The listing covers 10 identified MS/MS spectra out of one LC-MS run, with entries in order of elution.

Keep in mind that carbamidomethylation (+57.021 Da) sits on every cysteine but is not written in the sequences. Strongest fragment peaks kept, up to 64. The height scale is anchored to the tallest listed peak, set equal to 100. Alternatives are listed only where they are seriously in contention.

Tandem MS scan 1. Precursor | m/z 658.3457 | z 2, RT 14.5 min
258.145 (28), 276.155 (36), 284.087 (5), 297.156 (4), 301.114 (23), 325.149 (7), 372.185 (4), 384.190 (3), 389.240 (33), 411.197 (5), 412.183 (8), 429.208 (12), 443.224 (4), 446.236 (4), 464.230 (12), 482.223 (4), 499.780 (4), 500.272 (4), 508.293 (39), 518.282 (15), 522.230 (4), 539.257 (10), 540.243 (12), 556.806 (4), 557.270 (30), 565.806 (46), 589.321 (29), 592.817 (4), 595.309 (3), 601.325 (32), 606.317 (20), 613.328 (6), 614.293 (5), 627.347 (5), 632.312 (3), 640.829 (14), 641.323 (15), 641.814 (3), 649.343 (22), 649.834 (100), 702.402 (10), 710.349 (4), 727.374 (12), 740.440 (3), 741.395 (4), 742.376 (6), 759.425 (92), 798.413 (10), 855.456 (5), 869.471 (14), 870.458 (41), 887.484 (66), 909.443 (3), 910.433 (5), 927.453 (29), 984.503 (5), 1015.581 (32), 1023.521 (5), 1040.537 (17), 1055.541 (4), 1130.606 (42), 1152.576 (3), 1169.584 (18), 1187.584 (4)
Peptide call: NADKQGLAELEK, firm
Ions assigned: 649.834 = precursor-17^2, 759.425 = y7, 887.484 = y8, 565.806 = y10^2, 1130.606 = y10, 870.458 = y8-17, 508.293 = y9^2, 276.155 = y2, 389.240 = y3, 601.325 = y11^2, 1015.581 = y9, 557.270 = b5, 927.453 = b9, 589.321 = y5, 258.145 = y2-18, 301.114 = b3, 649.343 = precursor-18^2, 1169.584 = b11, 1040.537 = b10, 518.282 = y4, 869.471 = y8-18, 429.208 = b4, 464.230 = b9^2, 540.243 = b5-17, 727.374 = b7, 539.257 = b5-18, 702.402 = y6, 798.413 = b8, 412.183 = b4-17, 910.433 = b9-17, 284.087 = b3-17, 614.293 = b6, 411.197 = b4-18, 443.224 = int(ADKQ), 500.272 = y4-18, 372.185 = int(DKQ), 556.806 = y10-18^2, 592.817 = y11-17^2, 499.780 = y9-17^2, 710.349 = b7-17, 909.443 = b9-18

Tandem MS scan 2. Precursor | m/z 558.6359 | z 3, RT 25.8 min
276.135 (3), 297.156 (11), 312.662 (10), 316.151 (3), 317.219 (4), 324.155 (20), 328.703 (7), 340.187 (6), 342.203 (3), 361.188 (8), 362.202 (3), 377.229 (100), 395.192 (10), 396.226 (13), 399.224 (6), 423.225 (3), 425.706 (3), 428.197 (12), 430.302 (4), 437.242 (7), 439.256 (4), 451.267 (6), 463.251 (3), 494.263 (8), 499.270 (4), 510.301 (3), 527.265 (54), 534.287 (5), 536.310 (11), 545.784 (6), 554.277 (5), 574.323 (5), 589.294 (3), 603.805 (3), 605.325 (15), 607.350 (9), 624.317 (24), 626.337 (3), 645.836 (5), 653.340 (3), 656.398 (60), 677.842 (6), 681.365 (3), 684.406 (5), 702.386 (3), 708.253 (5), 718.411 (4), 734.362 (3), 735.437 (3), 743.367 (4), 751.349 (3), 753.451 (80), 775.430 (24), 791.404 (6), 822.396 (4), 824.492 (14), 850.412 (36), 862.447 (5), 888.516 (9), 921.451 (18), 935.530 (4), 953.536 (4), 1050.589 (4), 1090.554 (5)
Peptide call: VPAQMPPEAPPELVAK, firm
Ions assigned: 377.229 = y7^2, 753.451 = y7, 656.398 = y6, 527.265 = b5, 850.412 = b8, 624.317 = b6, 324.155 = int(PPE), 921.451 = b9, 824.492 = y8, 396.226 = b4, 428.197 = int(PAQM), 297.156 = int(PAQ), 536.310 = int(PPELV), 395.192 = int(PPEA), 328.703 = y6^2, 437.242 = int(PPEL), 340.187 = int(PEL), 574.323 = y11^2, 439.256 = int(PELV), 1050.589 = y10, 430.302 = y4, 317.219 = y3, 953.536 = y9, 499.270 = a5, 735.437 = y7-18, 589.294 = int(PPEAPP), 342.203 = int(ELV)

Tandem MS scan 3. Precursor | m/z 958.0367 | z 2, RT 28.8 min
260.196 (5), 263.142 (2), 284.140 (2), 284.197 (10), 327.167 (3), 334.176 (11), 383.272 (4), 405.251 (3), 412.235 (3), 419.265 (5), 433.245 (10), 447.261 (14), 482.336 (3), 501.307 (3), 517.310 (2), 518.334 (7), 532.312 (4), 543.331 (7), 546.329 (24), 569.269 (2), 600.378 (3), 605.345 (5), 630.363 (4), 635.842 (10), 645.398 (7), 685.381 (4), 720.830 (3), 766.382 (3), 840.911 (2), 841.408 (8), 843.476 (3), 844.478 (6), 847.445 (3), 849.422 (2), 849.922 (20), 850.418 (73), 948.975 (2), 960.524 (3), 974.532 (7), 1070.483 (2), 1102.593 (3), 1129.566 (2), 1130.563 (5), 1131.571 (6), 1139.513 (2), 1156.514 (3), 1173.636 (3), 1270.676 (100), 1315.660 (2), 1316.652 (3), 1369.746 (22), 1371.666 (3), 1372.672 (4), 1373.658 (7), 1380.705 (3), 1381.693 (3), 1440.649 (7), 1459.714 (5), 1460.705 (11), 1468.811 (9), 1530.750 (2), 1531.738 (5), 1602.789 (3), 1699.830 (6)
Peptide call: LVAYVVPAQGATVEASALR, good
Ions assigned: 1270.676 = y13, 546.329 = b5, 1369.746 = y14, 447.261 = b4, 334.176 = int(VAY), 635.842 = y13^2, 433.245 = int(VAYV), 284.197 = b3, 1468.811 = y15, 518.334 = a5, 974.532 = y10, 645.398 = b6, 419.265 = a4, 685.381 = y14^2, 1102.593 = y11, 263.142 = int(YV), 517.310 = y5

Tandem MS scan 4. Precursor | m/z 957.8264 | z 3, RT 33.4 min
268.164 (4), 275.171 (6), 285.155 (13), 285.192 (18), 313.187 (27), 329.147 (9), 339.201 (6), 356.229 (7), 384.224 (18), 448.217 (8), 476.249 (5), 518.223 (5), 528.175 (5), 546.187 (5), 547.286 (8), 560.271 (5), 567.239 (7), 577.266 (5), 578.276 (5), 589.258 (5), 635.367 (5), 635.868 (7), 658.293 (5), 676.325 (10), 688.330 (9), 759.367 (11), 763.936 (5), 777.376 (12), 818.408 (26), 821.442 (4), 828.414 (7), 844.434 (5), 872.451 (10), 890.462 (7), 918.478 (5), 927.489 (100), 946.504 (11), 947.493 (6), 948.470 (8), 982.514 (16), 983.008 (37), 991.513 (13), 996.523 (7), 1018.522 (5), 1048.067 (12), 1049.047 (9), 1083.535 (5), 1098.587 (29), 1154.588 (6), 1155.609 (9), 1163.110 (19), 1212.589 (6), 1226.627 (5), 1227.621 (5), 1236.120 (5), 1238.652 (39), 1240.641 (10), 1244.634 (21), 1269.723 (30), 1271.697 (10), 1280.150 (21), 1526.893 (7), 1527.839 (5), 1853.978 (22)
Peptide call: AAAVAYETLQPDDGSLPLLKPMSEVAGK, good
Ions assigned: 927.489 = y18^2, 983.008 = y19-17^2, 1269.723 = y12, 1098.587 = y21^2, 313.187 = b4, 818.408 = y8, 1853.978 = y18, 1244.634 = y23^2, 1280.150 = y24^2, 1163.110 = y22^2, 384.224 = b5, 285.192 = a4, 982.514 = y19-18^2, 991.513 = y19^2, 1048.067 = y20^2, 777.376 = b8, 759.367 = b8-18, 946.504 = y9, 872.451 = b9-18, 676.325 = b7, 547.286 = b6, 356.229 = y4-18, 890.462 = b9, 635.868 = y12^2+i, 1212.589 = b12-18, 339.201 = int(LQP), 275.171 = y3, 1154.588 = y22-17^2, 918.478 = y18-18^2, 1236.120 = y23-17^2, 763.936 = y15^2, 1018.522 = b10, 635.367 = y12^2, 821.442 = y16^2

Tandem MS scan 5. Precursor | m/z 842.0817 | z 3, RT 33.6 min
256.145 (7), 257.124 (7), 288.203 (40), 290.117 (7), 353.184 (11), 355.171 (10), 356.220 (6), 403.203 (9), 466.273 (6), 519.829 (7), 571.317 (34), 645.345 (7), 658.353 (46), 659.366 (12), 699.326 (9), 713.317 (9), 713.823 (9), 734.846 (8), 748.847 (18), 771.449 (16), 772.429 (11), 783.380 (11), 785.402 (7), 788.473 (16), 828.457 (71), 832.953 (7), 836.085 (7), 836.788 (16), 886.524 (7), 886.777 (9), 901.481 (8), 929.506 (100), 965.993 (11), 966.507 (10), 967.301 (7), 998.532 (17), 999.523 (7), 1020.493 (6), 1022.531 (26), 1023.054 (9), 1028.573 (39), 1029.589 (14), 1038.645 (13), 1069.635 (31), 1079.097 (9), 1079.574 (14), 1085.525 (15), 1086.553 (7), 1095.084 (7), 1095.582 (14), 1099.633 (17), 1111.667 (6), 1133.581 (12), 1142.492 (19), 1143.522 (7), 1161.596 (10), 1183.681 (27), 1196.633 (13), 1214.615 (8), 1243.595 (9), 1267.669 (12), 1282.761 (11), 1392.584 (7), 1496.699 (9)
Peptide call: AKGYDTFACAGPWAVTGLSPADLR, good
Ions assigned: 929.506 = y9, 828.457 = y8, 658.353 = y6, 288.203 = y2, 1028.573 = y10, 571.317 = y5, 1142.492 = b11, 748.847 = b14^2, 771.449 = y7, 1267.669 = y12-18, 783.380 = b7, 713.823 = b13^2+i, 713.317 = b13^2, 403.203 = b4-17, 836.085 = precursor-18^3

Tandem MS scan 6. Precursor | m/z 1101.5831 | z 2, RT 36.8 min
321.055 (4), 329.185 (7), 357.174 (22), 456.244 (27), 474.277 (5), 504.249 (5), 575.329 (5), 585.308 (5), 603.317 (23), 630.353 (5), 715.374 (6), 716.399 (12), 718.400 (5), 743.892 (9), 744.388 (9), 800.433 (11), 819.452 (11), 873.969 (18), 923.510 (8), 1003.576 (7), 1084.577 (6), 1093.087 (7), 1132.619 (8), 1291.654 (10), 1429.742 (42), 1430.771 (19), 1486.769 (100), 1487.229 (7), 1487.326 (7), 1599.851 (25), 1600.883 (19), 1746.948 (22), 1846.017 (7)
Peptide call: DAGLVFIGPEAEAITLMGNKR, firm
Ions assigned: 1486.769 = y14, 1429.742 = y13, 456.244 = b5, 1599.851 = y15, 603.317 = b6, 1746.948 = y16, 357.174 = b4, 873.969 = y16^2, 716.399 = b7, 800.433 = y15^2, 819.452 = y7, 744.388 = y14^2+i, 743.892 = y14^2, 1132.619 = y10, 923.510 = y17^2, 1846.017 = y17, 329.185 = a4, 1003.576 = y9, 1093.087 = precursor-17^2, 715.374 = y13^2, 585.308 = b6-18, 718.400 = y6, 474.277 = y4

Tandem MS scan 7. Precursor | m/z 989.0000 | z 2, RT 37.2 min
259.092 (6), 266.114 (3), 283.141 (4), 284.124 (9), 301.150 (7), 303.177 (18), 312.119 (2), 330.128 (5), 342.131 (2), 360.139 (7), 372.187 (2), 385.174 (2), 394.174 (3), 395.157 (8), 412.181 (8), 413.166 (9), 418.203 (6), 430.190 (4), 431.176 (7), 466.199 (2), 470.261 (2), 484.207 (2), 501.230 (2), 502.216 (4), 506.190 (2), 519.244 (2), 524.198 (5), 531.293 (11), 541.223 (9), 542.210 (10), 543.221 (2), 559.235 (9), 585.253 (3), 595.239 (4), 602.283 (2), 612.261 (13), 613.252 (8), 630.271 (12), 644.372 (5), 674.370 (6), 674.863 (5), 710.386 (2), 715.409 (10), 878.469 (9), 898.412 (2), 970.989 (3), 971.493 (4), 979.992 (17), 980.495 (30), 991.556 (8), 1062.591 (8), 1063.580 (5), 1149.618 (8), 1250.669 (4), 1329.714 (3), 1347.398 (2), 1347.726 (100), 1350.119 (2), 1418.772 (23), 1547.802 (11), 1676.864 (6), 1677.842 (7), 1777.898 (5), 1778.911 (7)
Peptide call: QATEEAPTSALYAILDGAR, firm
Ions assigned: 1347.726 = y13, 980.495 = precursor-17^2, 1418.772 = y14, 303.177 = y3, 979.992 = precursor-18^2, 612.261 = b6-18, 630.271 = b6, 1547.802 = y15, 531.293 = y5, 715.409 = y7, 542.210 = b5-17, 559.235 = b5, 284.124 = b3-17, 878.469 = y8, 541.223 = b5-18, 413.166 = b4-17, 613.252 = b6-17, 991.556 = y9, 412.181 = b4-18, 1062.591 = y10, 1149.618 = y11, 431.176 = int(ATEE), 360.139 = int(TEE), 301.150 = b3, 1778.911 = y17+i, 674.370 = y13^2, 418.203 = y4, 1676.864 = y16, 259.092 = int(EE), 1777.898 = y17, 330.128 = int(EEA), 644.372 = y6, 430.190 = b4, 1250.669 = y12, 283.141 = b3-18, 1329.714 = y13-18, 342.131 = int(TEE-18), 312.119 = int(EEA-18), 470.261 = int(PTSAL)

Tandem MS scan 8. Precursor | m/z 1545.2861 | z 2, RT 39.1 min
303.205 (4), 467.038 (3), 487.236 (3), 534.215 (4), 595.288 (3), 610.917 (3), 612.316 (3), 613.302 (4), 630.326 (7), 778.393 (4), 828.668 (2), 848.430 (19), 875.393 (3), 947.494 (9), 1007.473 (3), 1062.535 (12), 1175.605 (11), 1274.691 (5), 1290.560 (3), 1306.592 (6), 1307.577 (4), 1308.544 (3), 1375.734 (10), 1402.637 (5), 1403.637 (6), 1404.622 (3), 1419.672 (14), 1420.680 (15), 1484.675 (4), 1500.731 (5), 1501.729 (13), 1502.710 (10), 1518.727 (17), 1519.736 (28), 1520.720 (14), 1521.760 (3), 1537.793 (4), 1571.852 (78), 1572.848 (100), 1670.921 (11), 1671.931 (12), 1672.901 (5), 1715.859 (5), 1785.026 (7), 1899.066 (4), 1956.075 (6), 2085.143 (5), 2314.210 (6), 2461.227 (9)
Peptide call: IGMTQVFNDEGNLVPVTVIDVGTCQVVGK, good
Ions assigned: 1572.848 = y15+i, 1571.852 = y15, 1519.736 = b14+i, 848.430 = y8, 1518.727 = b14, 1420.680 = b13+i, 1419.672 = b13, 1501.729 = b14-17, 1671.931 = y16+i, 1062.535 = y10, 1670.921 = y16, 1175.605 = y11, 1375.734 = y13, 947.494 = y9, 630.326 = b6, 1403.637 = b13-17+i, 1306.592 = b12, 1402.637 = b13-17, 1500.731 = b14-18, 1274.691 = y12, 613.302 = b6-17, 303.205 = y3, 612.316 = b6-18, 487.236 = int(CQVV)

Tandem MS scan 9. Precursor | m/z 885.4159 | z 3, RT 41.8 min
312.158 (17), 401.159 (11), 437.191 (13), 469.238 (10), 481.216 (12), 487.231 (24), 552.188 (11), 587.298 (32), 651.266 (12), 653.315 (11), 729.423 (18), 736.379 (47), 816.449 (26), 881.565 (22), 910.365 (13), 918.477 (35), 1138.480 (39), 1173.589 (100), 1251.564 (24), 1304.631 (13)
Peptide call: SGEYDVCVLDLVMPEMSGPELVSK, good
Ions assigned: 1173.589 = y11, 1138.480 = b10, 587.298 = y11^2, 816.449 = y8, 1251.564 = b11, 729.423 = y7, 910.365 = b8, 1304.631 = y12, 651.266 = b6

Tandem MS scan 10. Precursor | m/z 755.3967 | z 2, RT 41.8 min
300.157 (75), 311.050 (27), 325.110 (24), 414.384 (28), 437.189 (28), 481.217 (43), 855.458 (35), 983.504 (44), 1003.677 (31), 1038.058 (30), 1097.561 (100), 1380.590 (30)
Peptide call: DALINQALFMFAR, good
Ions assigned: 1097.561 = y9, 300.157 = b3, 983.504 = y8, 855.458 = y7

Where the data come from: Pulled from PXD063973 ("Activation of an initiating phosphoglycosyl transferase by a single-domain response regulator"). Species sampled: Myxococcus xanthus DK 1622. The sample: strain: DK1622 background; material: cells. Enzyme: trypsin. Fragmentation: HCD; instrument: Orbitrap Exploris 480.